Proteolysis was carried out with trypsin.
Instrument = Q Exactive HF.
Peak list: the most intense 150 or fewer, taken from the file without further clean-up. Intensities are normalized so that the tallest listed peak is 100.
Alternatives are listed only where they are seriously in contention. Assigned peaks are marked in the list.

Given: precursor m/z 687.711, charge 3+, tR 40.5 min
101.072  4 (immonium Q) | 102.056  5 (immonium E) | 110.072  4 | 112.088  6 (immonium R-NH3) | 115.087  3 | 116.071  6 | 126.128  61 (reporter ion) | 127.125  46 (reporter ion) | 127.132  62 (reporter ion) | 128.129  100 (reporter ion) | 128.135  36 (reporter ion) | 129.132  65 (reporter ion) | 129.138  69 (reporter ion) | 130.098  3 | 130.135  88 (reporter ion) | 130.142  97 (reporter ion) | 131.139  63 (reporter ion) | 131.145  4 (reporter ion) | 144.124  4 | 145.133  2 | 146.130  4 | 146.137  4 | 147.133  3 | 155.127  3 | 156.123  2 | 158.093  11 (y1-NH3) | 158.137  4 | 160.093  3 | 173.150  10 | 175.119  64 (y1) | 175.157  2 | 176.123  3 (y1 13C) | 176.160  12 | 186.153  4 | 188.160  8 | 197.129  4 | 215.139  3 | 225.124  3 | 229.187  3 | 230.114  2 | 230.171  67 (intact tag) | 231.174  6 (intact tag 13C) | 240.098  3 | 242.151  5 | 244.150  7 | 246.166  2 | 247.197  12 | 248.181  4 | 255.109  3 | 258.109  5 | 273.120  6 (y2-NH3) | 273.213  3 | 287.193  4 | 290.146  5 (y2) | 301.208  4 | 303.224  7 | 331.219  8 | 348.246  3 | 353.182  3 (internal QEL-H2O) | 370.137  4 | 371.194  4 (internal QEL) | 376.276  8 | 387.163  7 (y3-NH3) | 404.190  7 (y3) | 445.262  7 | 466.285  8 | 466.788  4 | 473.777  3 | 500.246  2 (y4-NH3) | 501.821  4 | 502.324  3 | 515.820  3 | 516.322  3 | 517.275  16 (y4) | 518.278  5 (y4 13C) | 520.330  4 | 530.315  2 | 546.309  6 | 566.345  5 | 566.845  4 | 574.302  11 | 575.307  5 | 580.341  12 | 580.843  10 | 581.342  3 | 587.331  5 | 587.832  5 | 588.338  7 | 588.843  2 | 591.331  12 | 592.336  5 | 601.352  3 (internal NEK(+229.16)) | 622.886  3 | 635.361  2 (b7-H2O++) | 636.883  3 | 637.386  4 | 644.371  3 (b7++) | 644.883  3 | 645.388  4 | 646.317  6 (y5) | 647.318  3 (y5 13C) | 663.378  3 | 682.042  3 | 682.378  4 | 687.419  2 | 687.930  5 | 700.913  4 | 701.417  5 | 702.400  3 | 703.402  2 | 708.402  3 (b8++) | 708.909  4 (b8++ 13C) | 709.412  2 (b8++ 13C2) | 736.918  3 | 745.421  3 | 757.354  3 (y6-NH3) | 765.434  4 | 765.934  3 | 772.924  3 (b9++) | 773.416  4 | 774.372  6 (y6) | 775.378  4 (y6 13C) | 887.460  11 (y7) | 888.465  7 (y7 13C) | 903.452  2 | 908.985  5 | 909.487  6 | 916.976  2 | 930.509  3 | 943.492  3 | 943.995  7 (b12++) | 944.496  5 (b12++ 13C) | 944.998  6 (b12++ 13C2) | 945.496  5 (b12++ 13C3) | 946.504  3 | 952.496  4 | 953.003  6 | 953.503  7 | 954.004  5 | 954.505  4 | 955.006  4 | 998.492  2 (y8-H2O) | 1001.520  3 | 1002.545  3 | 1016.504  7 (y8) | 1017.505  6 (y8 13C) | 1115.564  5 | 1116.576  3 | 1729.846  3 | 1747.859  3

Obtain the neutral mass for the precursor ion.
Taking the proton mass 1.00728 off the m/z and then multiplying by 3 gives 2060.111 Da.

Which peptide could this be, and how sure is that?
(+229.16)-SNEK(+229.16)QELQELNDR
Posterior probability: 90%

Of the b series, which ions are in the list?
b7, b8, b9 and b12.